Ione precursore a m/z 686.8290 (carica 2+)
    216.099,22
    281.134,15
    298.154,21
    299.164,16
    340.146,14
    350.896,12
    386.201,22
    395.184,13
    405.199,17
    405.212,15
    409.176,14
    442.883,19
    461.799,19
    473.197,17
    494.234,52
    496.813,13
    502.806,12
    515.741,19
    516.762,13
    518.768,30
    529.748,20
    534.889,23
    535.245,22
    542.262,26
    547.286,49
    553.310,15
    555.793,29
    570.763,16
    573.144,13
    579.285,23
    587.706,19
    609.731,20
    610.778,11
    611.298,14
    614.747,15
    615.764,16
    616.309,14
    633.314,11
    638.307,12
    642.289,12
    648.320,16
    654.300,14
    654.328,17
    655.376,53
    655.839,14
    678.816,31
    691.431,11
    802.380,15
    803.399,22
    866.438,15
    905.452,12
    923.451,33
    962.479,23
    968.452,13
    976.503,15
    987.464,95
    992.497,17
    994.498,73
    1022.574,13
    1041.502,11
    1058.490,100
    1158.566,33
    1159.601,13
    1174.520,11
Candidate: SQVAGQM[Oxidation]LHGGGSK [0.90]
Molecular formula: C55H93N19O20S
Intensity explained: 40%
Bonds covered: 6 of 13
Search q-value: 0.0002
From protein: Carnitine O-acetyltransferase (CRAT, Q08DN5)
Peaks accounted for:
    216.099,22 [b2+]
    281.134,15 [n/a]
    298.154,21 [n/a]
    299.164,16 [n/a]
    340.146,14 [n/a]
    350.896,12 [n/a]
    386.201,22 [b4+]
    395.184,13 [n/a]
    405.199,17 [n/a]
    405.212,15 [y5+]
    409.176,14 [n/a]
    442.883,19 [n/a]
    461.799,19 [n/a]
    473.197,17 [n/a]
    494.234,52 [y10++]
    496.813,13 [n/a]
    502.806,12 [n/a]
    515.741,19 [n/a]
    516.762,13 [n/a]
    518.768,30 [n/a]
    529.748,20 [y11++]
    534.889,23 [n/a]
    535.245,22 [n/a]
    542.262,26 [y6+]
    547.286,49 [y12-CH4SO++]
    553.310,15 [n/a]
    555.793,29 [n/a]
    570.763,16 [y12-NH3++]
    573.144,13 [n/a]
    579.285,23 [y12++]
    587.706,19 [n/a]
    609.731,20 [n/a]
    610.778,11 [n/a]
    611.298,14 [n/a]
    614.747,15 [n/a]
    615.764,16 [n/a]
    616.309,14 [n/a]
    633.314,11 [n/a]
    638.307,12 [y7-NH3+]
    642.289,12 [n/a]
    648.320,16 [n/a]
    654.300,14 [n/a]
    654.328,17 [n/a]
    655.376,53 [n/a]
    655.839,14 [n/a]
    678.816,31 [n/a]
    691.431,11 [n/a]
    802.380,15 [y8+]
    803.399,22 [n/a]
    866.438,15 [y9-CH4SO+]
    905.452,12 [n/a]
    923.451,33 [n/a]
    962.479,23 [n/a]
    968.452,13 [b9+]
    976.503,15 [n/a]
    987.464,95 [y10+]
    992.497,17 [n/a]
    994.498,73 [y11-CH4SO+]
    1022.574,13 [n/a]
    1041.502,11 [n/a]
    1058.490,100 [y11+]
    1158.566,33 [n/a]
    1159.601,13 [n/a]
    1174.520,11 [n/a]

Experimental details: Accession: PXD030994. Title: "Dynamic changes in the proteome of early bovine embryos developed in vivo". Source species: Bos taurus. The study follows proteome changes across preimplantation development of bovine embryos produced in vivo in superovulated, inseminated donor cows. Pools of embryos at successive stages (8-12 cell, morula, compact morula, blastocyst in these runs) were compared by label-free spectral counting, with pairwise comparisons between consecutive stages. Enzymatic digestion was performed using trypsin. The instrument in this experiment was timsTOF Pro.